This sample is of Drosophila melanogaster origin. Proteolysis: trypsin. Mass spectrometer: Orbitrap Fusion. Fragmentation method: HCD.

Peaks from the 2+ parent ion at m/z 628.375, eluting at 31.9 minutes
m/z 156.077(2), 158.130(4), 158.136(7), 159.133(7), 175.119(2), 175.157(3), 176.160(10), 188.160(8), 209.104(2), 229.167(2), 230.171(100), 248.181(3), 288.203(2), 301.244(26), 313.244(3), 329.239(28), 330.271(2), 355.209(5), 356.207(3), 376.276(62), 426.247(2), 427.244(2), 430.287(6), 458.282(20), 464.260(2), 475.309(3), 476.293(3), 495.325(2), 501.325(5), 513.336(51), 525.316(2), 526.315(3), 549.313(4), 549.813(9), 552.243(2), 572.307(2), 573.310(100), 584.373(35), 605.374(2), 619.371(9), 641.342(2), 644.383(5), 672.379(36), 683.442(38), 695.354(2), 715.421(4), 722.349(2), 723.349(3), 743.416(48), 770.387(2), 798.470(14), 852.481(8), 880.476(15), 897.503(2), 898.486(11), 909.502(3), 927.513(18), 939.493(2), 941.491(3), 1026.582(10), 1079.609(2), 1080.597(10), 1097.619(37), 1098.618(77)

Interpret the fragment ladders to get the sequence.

Precursor (2+) at m/z 628.375: neutral mass 1254.735 Da.

The y-ion series, read from the C-terminus, with a start of 19.018 (water plus a proton):
y1 376.276: +357.258 = K(+229.16)
y2 513.336: +137.060 = H
y3 584.373: +71.037 = A
y4 683.442: +99.069 = V
y5 798.470: +115.028 = D
y6 927.513: +129.043 = E
What is left from the last y ion to MH+: 328.23 = V with the terminal +229.16

The b series goes from the N-terminus, and its starting value is a proton (1.007):
b1 329.239: +328.232 = V with the terminal +229.16
b2 458.282: +129.043 = E
b3 573.310: +115.028 = D
b4 672.379: +99.069 = V
b5 743.416: +71.037 = A
b6 880.476: +137.060 = H
Beyond the last b ion, up to the whole peptide (MH+, less water): 357.26 = K(+229.16)

Sequence matched: [+229.1629]-VEDVAHK[+229.1629] (theoretical mass 1254.734 Da).

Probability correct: 99%
Peaks accounted for: 376.276 = y1+, 513.336 = y2+, 584.373 = y3+, 683.442 = y4+, 798.470 = y5+, 927.513 = y6+, 464.260 = y6++, 329.239 = b1+, 458.282 = b2+, 573.310 = b3+, 672.379 = b4+, 743.416 = b5+, 880.476 = b6+, 495.325 = y2-H2O+, 909.502 = y6-H2O+, 301.244 = a1+, 430.287 = a2+, 644.383 = a4+, 715.421 = a5+, 852.481 = a6+, 619.371 = prec-H2O++, 209.104 = int. AH, 230.171 = tag ion